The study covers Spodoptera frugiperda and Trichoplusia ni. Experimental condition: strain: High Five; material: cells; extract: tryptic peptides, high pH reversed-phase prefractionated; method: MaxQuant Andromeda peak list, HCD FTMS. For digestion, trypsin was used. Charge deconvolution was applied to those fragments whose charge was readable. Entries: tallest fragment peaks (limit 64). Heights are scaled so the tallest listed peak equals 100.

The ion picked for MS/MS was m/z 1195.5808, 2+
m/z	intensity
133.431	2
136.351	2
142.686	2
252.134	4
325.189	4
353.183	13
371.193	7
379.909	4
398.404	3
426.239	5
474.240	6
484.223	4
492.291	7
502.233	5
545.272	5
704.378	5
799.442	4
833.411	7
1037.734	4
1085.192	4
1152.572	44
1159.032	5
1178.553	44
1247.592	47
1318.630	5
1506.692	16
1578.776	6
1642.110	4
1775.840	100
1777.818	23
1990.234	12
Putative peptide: EAGLMLPTATSAPTTDEPDFVAR - 90%
Mods: none | Elemental formula: C103H164N26O37S | Calculated mass: 2389.1471 Da | Error: -0.0 ppm | Bonds covered: 9 of 22 | Organism: Trichoplusia ni | Measured neutral mass: 2389.147 Da | Order not shown by the fragments: E1-L4, P7-A9, T10-S11, P13-D16, P18-D19, F20-R23
What each peak is: y4 at 492.29, y6 at 704.38, y7 at 833.41, y11 at 1247.59, y12 at 1318.63, y14 at 1506.69, y17 at 1775.84, b4 at 371.19, b5 at 502.23, b4-H2O at 353.18, b5-H2O at 484.22, a5 at 474.24